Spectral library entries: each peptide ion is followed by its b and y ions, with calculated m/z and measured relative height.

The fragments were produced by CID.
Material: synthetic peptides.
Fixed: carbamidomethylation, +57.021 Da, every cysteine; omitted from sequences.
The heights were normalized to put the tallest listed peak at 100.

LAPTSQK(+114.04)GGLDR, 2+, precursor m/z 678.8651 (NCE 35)
517.273		4 (y5)
586.805		100 (y10 2+)
622.323		5 (y11 2+)
759.411		2 (y6)
840.457		2 (b7)
887.469		1 (y7)
974.501		2 (y8)
1172.602		2 (y10)
1182.611		1 (b11)

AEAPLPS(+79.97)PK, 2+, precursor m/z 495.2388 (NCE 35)
201.087		60 (b2)
244.166		2 (y2)
272.124		36 (b3)
311.154		1 (y5 2+)
359.680		13 (y6 2+)
369.177		1 (b4)
395.199		47 (y7 2+)
411.164		3 (y3)
459.720		2 (y8 2+)
482.261		10 (b5)
508.217		17 (y4)
579.314		1 (b6)
621.301		4 (y5)
718.354		100 (y6)
789.391		64 (y7)
843.365		4 (b8)

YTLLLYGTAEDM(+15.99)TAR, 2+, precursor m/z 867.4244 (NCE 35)
347.204		2 (y3)
378.202		4 (b3)
491.286		11 (b4)
494.239		6 (y4)
604.370		20 (b5)
609.266		18 (y5)
622.285		2 (y11 2+)
678.827		3 (y12 2+)
735.369		7 (y13 2+)
738.309		35 (y6)
767.434		32 (b6)
809.346		33 (y7)
824.455		9 (b7)
910.393		24 (y8)
925.503		7 (b8)
967.415		100 (y9)
996.540		11 (b9)
1125.583		9 (b10)
1130.478		96 (y10)
1240.610		4 (b11)
1243.562		33 (y11)
1356.646		6 (y12)
1387.645		3 (b12)
1488.693		2 (b13)
1559.730		3 (b14)

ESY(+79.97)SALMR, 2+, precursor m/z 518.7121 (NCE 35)
175.119		32 (y1)
217.082		4 (b2)
245.644		5 (y4 2+)
289.160		3 (y5 2+)
306.159		100 (y2)
410.675		6 (y6 2+)
419.243		66 (y3)
454.191		7 (y7 2+)
460.112		23 (b3)
490.281		55 (y4)
547.144		5 (b4)
577.313		48 (y5)
618.181		7 (b5)
731.265		1 (b6)
820.342		21 (y6)
862.305		5 (b7)
907.374		3 (y7)

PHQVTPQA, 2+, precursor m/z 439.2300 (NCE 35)
218.114		2 (y2)
235.119		3 (b2)
315.166		74 (y3)
363.178		3 (b3)
394.706		100 (b7 2+)
416.214		26 (y4)
462.246		22 (b4)
563.294		68 (b5)
643.341		2 (y6)
660.346		2 (b6)
788.405		1 (b7)

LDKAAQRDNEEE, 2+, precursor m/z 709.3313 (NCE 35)
357.213		3 (b3)
392.227		3 (b7 2+)
406.146		2 (y3)
428.250		12 (b4)
449.741		4 (b8 2+)
495.710		3 (y8 2+)
499.287		5 (b5)
506.762		7 (b9 2+)
520.189		8 (y4)
571.283		30 (b10 2+)
595.276		97 (y10 2+)
627.346		26 (b6)
635.216		4 (y5)
635.805		100 (b11 2+)
652.789		25 (y11 2+)
783.447		13 (b7)
791.317		23 (y6)
898.474		27 (b8)
919.375		17 (y7)
990.412		47 (y8)
1012.517		4 (b9)
1061.449		38 (y9)
1141.560		12 (b10)
1270.602		2 (b11)

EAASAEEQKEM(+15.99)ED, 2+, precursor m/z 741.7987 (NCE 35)
263.087		10 (y2)
272.124		4 (b3)
359.156		10 (b4)
410.123		18 (y3)
430.193		8 (b5)
537.241		2 (b10 2+)
539.165		12 (y4)
559.236		12 (b6)
606.240		23 (y10 2+)
610.759		26 (b11 2+)
641.759		30 (y11 2+)
667.260		65 (y5)
675.280		100 (b12 2+)
677.277		9 (y12 2+)
688.278		17 (b7)
795.319		20 (y6)
816.337		30 (b8)
924.362		60 (y7)
944.432		17 (b9)
1053.404		54 (y8)
1073.475		25 (b10)
1124.441		26 (y9)
1211.473		21 (y10)
1220.510		40 (b11)
1282.510		3 (y11)

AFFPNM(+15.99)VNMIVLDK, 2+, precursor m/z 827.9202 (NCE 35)
262.140		2 (y2)
366.181		3 (b3)
375.224		7 (y3)
416.733		1 (y7 2+)
474.292		6 (y4)
539.785		1 (y9 2+)
577.277		4 (b5)
587.376		3 (y5)
596.807		2 (y10 2+)
645.333		100 (y11 2+)
718.867		93 (y12 2+)
724.312		4 (b6)
792.402		8 (y13 2+)
931.528		1 (y8)
937.424		1 (b8)
1068.464		3 (b9)
1078.563		6 (y9)
1181.548		7 (b10)
1192.606		3 (y10)
1280.617		10 (b11)
1289.659		26 (y11)
1393.701		6 (b12)
1436.728		3 (y12)
1508.728		6 (b13)

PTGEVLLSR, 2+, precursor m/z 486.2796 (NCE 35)
175.119		2 (y1)
199.108		8 (b2)
244.663		3 (y4 2+)
262.151		9 (y2)
294.197		1 (y5 2+)
375.235		8 (y3)
385.172		8 (b4)
387.229		2 (y7 2+)
437.753		5 (y8 2+)
587.388		14 (y5)
597.324		100 (b6)
710.408		4 (b7)
716.430		2 (y6)
773.452		29 (y7)
874.499		11 (y8)

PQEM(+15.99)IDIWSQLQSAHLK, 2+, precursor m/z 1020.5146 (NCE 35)
355.161		13 (b3)
468.293		7 (y4)
555.325		2 (y5)
599.322		6 (y10 2+)
615.281		17 (b5)
655.864		4 (y11 2+)
683.383		4 (y6)
713.378		46 (y12 2+)
730.308		7 (b6)
769.920		4 (y13 2+)
796.468		2 (y7)
843.392		91 (b7)
890.920		15 (b15 2+)
924.526		4 (y8)
947.462		15 (b16 2+)
971.988		17 (y16 2+)
1011.558		93 (y9)
1029.471		6 (b8)
1116.503		4 (b9)
1197.637		100 (y10)
1244.562		4 (b10)
1310.722		7 (y11)
1425.749		20 (y12)
1538.833		11 (y13)
1643.773		2 (b14)
1685.868		46 (y14)
1780.832		33 (b15)
1893.916		24 (b16)

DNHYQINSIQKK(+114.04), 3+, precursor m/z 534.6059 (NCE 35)
230.077		2 (b2)
259.158		3 (y3 2+)
261.156		7 (y1)
315.700		14 (y4 2+)
329.633		4 (b5 2+)
359.216		8 (y5 2+)
367.136		2 (b3)
386.175		12 (b6 2+)
389.251		14 (y2)
416.238		21 (y6 2+)
443.196		20 (b7 2+)
472.780		14 (y7 2+)
486.712		34 (b8 2+)
517.309		100 (y3)
543.254		15 (b9 2+)
607.283		4 (b10 2+)
618.341		4 (y9 2+)
630.393		30 (y4)
658.258		28 (b5)
671.331		3 (b11 2+)
686.870		5 (y10 2+)
717.425		35 (y5)
743.892		2 (y11 2+)
771.342		23 (b6)
831.468		15 (y6)
885.385		10 (b7)
972.417		12 (b8)
1085.501		1 (b9)
1213.560		1 (b10)

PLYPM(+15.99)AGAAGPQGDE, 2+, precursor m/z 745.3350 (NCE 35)
211.144		1 (b2)
263.087		2 (y2)
320.109		4 (y3)
374.207		38 (b3)
448.167		2 (y4)
471.260		2 (b4)
545.220		22 (y5)
602.242		100 (y6)
618.296		25 (b5)
673.279		88 (y7)
689.333		28 (b6)
801.337		24 (y9)
817.391		70 (b8)
872.374		22 (y10)
888.428		99 (b9)
945.450		27 (b10)
1019.410		3 (y11)
1042.503		2 (b11)
1116.463		69 (y12)
1170.561		16 (b12)
1227.583		5 (b13)
1342.610		3 (b14)

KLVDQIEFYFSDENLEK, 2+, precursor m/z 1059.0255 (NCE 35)
341.255		7 (b3)
389.239		5 (y3)
456.282		47 (b4)
487.271		3 (b8 2+)
503.282		17 (y4)
568.803		4 (b9 2+)
584.340		9 (b5)
632.325		39 (y5)
642.337		1 (b10 2+)
685.853		1 (b11 2+)
697.424		36 (b6)
743.367		2 (b12 2+)
747.352		17 (y6)
807.888		1 (b13 2+)
826.467		34 (b7)
831.388		1 (y13 2+)
834.384		54 (y7)
864.909		1 (b14 2+)
921.451		14 (b15 2+)
938.436		3 (y15 2+)
973.535		46 (b8)
981.452		88 (y8)
985.973		6 (b16 2+)
994.978		2 (y16 2+)
1136.599		52 (b9)
1144.516		84 (y9)
1283.667		39 (b10)
1291.584		77 (y10)
1370.699		12 (b11)
1420.627		100 (y11)
1485.726		30 (b12)
1533.711		38 (y12)
1614.769		12 (b13)
1661.769		42 (y13)
1728.812		6 (b14)
1776.796		22 (y14)
1841.896		11 (b15)
1875.865		11 (y15)
1970.938		7 (b16)
1988.949		5 (y16)